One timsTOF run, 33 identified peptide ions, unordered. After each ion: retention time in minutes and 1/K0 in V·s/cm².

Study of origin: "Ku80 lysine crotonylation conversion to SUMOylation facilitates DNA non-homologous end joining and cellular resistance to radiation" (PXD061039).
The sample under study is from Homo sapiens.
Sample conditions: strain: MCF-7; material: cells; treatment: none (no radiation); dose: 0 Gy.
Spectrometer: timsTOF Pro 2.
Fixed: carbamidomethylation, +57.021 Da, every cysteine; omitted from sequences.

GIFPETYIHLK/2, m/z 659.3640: 48.2 min, 1/K0 1.007
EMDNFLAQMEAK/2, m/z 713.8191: 51.5 min, 1/K0 1.000
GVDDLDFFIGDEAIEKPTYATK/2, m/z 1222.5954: 68.1 min, 1/K0 1.353
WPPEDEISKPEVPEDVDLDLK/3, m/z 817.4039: 59.6 min, 1/K0 0.965
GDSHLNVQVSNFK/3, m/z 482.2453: 20.1 min, 1/K0 0.818
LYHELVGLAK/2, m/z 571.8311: 24.0 min, 1/K0 0.945
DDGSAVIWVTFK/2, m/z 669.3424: 66.4 min, 1/K0 0.947
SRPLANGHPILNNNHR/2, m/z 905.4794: 5.4 min, 1/K0 1.099
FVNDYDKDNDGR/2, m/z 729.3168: 6.6 min, 1/K0 0.996
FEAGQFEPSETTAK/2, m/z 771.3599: 24.3 min, 1/K0 1.022
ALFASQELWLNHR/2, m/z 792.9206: 47.8 min, 1/K0 1.106
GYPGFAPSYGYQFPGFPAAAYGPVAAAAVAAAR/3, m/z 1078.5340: 83.5 min, 1/K0 1.266
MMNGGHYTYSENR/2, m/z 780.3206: 6.9 min, 1/K0 1.019
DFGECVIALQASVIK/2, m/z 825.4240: 71.4 min, 1/K0 1.090
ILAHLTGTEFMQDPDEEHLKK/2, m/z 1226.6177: 32.6 min, 1/K0 1.348
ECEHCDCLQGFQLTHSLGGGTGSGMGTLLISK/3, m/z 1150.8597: 59.5 min, 1/K0 1.125
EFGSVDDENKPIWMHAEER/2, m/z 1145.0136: 33.2 min, 1/K0 1.221
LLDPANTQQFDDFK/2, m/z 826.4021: 47.0 min, 1/K0 1.059
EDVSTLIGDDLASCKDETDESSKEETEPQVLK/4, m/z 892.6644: 50.4 min, 1/K0 1.058
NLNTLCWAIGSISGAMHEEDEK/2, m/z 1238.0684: 75.1 min, 1/K0 1.329
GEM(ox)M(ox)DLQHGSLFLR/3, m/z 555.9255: 29.6 min, 1/K0 0.870
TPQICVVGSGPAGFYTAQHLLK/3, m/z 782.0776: 57.7 min, 1/K0 1.095
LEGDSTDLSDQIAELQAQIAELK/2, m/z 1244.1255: 83.1 min, 1/K0 1.320
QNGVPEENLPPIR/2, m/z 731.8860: 31.5 min, 1/K0 0.994
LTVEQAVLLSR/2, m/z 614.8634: 45.5 min, 1/K0 0.934
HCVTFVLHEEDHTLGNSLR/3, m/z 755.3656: 29.0 min, 1/K0 0.980
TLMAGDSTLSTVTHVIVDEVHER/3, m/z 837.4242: 67.7 min, 1/K0 1.101
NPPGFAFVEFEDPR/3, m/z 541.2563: 62.9 min, 1/K0 0.851
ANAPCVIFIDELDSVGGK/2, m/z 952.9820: 76.0 min, 1/K0 1.164
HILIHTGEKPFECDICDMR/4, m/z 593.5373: 31.5 min, 1/K0 0.916
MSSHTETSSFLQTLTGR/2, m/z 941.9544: 42.3 min, 1/K0 1.131
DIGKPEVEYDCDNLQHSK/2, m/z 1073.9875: 18.5 min, 1/K0 1.268
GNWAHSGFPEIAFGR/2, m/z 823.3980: 48.4 min, 1/K0 1.082